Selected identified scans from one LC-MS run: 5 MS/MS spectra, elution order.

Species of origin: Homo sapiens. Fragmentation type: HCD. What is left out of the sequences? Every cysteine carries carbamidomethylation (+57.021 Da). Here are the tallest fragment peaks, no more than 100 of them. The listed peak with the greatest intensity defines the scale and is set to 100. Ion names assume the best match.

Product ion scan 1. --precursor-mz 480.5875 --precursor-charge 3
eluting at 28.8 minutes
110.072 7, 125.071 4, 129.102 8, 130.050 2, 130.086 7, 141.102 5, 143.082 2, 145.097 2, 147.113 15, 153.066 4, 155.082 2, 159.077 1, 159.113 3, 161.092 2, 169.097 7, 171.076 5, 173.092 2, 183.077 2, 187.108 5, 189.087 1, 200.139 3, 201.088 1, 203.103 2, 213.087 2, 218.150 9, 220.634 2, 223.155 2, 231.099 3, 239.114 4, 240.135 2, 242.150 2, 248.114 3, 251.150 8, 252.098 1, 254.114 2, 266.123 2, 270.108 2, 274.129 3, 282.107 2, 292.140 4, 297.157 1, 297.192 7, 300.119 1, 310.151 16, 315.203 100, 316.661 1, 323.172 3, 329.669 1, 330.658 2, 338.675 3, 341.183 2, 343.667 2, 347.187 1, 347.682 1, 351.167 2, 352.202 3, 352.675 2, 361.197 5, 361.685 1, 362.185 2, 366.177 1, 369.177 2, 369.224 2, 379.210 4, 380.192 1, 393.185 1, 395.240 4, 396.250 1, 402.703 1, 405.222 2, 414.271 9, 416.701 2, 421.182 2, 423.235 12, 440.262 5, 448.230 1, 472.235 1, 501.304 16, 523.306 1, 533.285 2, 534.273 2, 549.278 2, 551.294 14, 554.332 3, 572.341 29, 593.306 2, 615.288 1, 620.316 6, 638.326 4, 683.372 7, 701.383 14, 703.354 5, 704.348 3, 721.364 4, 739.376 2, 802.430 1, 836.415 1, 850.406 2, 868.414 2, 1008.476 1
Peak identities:
147.113 y1
218.150 y2
315.203 y3
414.271 y4
501.304 y5
572.341 y6
701.383 y7
802.430 y8
173.092 b2
310.151 b3
423.235 b4
551.294 b5
638.326 b6
739.376 b7
868.414 b8
129.102 y1-H2O
130.086 y1-NH3
200.139 y2-H2O
297.192 y3-H2O
242.150 y5-H2O++
554.332 y6-H2O
683.372 y7-H2O
155.082 b2-H2O
292.140 b3-H2O
405.222 b4-H2O
533.285 b5-H2O
620.316 b6-H2O
721.364 b7-H2O
850.406 b8-H2O
1008.476 b10-H2O
145.097 a2
395.240 a4
141.102 int. PA-CO
159.077 int. AS
159.113 int. SV-CO
161.092 int. ST-CO
169.097 int. PA
171.076 int. ST-H2O
183.077 int. EA-H2O
187.108 int. SV
189.087 int. ST
201.088 int. EA
203.103 int. TE-CO
213.087 int. TE-H2O
223.155 int. HL-CO
231.099 int. TE
239.114 int. TH
251.150 int. HL
379.210 int. HLQ
110.072 H immonium
What it could be:
1. ATHLQSTEASVPAK (confidence 99%)

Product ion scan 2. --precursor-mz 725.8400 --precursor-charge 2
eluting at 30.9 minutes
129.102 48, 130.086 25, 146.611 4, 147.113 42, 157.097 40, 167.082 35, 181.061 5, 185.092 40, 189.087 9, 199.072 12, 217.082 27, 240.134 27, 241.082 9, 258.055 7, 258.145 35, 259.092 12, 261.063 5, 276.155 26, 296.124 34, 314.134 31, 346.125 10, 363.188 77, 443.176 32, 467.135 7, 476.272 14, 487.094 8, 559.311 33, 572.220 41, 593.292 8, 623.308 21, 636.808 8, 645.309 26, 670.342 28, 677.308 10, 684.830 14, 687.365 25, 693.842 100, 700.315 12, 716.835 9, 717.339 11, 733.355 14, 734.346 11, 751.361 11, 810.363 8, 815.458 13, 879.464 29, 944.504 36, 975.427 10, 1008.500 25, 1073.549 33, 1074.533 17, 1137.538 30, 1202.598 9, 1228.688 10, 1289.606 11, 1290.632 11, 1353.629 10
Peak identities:
147.113 y1
276.155 y2
363.188 y3
476.272 y4
623.308 y5
751.361 y6
879.464 y7
1008.500 y8
1137.538 y9
1353.629 y11
677.308 y11++
185.092 b2
314.134 b3
443.176 b4
572.220 b5
700.315 b6
129.102 y1-H2O
130.086 y1-NH3
258.145 y2-H2O
559.311 y5-CH4SO
687.365 y6-CH4SO
733.355 y6-H2O
734.346 y6-NH3
815.458 y7-CH4SO
944.504 y8-CH4SO
1073.549 y9-CH4SO
1202.598 y10-CH4SO
167.082 b2-H2O
296.124 b3-H2O
810.363 b7-H2O
157.097 a2
693.842 parent-CH4SO++
716.835 parent-H2O++
189.087 int. SE-CO
199.072 int. SE-H2O
217.082 int. SE
241.082 int. EE-H2O
259.092 int. EE
346.125 int. SEE
717.339 parent-H2O++ isotope
What it could be:
1. PSEEEKQM(ox)LSEK (confidence 99%)

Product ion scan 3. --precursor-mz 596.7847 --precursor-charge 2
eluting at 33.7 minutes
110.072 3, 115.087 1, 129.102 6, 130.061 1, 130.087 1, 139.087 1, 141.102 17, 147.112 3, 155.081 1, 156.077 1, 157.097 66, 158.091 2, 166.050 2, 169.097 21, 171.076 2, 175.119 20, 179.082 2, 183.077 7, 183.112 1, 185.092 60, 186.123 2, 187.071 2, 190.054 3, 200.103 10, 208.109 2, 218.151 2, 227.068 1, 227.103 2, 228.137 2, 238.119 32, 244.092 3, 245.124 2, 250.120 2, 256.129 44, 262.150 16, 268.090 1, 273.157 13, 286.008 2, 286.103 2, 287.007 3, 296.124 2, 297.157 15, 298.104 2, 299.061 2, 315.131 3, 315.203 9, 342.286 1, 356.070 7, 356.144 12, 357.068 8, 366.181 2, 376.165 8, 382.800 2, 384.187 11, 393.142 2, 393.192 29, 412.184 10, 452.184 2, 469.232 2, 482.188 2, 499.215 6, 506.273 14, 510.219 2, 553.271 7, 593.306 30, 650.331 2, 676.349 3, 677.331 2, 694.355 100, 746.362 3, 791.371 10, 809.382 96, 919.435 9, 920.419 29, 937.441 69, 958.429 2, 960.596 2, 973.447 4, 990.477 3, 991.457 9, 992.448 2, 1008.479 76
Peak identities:
175.119 y1
262.150 y2
393.192 y3
506.273 y4
593.306 y5
297.157 y5++
694.355 y6
809.382 y7
937.441 y8
1008.479 y9
553.271 y10++
185.092 b2
256.129 b3
384.187 b4
499.215 b5
158.091 y1-NH3
245.124 y2-NH3
376.165 y3-NH3
676.349 y6-H2O
677.331 y6-NH3
791.371 y7-H2O
919.435 y8-H2O
920.419 y8-NH3
991.457 y9-NH3
238.119 b3-H2O
366.181 b4-H2O
482.188 b5-NH3
157.097 a2
228.137 a3
141.102 int. PA-CO
169.097 int. PA
200.103 int. AQ
244.092 int. QD
315.131 int. AQD
412.184 int. PAQD
What it could be:
1. SPAQDTSIMSR (confidence 99%)

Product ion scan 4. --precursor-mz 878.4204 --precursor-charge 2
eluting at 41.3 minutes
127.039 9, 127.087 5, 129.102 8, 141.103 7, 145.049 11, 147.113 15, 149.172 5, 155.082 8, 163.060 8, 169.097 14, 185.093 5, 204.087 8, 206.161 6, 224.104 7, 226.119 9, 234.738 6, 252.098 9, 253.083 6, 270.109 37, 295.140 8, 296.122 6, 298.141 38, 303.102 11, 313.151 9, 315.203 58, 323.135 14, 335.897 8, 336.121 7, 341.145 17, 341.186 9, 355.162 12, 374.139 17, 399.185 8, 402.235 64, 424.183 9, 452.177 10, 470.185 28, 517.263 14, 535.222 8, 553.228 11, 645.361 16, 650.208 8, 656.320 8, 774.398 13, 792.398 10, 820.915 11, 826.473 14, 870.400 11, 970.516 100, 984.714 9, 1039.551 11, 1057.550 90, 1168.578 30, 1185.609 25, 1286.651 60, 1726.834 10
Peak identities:
147.113 y1
315.203 y3
402.235 y4
517.263 y5
645.361 y6
774.398 y7
970.516 y9
1057.550 y10
1185.609 y11
1286.651 y12
792.398 y15++
820.915 y16++
270.109 b3
341.145 b4
470.185 b5
129.102 y1-H2O
1039.551 y10-H2O
1168.578 y11-NH3
252.098 b3-H2O
323.135 b4-H2O
452.177 b5-H2O
553.228 b6-H2O
313.151 a4
127.087 int. GP-CO
141.103 int. PA-CO
155.082 int. GP
169.097 int. PA
185.093 int. SP
226.119 int. GPA
298.141 int. PAE
355.162 int. GPAE
399.185 int. PAET
656.320 int. PVEKDS
What it could be:
1. DGPAETQSPVEKDSPAK (confidence 99%)

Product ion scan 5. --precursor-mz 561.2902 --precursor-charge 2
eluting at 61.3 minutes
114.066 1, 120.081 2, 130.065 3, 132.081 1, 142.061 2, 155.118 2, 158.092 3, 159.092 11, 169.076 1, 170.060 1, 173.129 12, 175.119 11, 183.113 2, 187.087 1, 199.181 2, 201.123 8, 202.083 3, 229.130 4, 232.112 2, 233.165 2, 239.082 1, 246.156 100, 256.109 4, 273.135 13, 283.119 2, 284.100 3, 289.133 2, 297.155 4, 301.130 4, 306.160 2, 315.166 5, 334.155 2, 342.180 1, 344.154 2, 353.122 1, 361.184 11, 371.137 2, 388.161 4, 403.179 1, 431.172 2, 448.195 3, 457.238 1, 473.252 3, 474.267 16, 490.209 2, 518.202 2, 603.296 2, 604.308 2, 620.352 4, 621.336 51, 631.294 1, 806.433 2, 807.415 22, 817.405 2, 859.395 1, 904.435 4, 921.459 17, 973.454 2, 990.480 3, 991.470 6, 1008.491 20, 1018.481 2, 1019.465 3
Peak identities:
175.119 y1
246.156 y2
361.184 y3
474.267 y4
621.336 y5
807.415 y6
921.459 y7
1008.491 y8
201.123 b2
315.166 b3
158.092 y1-NH3
229.130 y2-NH3
344.154 y3-NH3
457.238 y4-NH3
604.308 y5-NH3
904.435 y7-NH3
990.480 y8-H2O
991.470 y8-NH3
183.113 b2-H2O
297.155 b3-H2O
631.294 b5-NH3
859.395 b7-NH3
173.129 a2
202.083 int. SN
273.135 int. NW-CO
301.130 int. NW
306.160 int. WF-CO
334.155 int. WF
388.161 int. SNW
448.195 int. NWF
120.081 F immonium
159.092 W immonium
What it could be:
1. ISNWFIN(deam)AR (confidence 99%)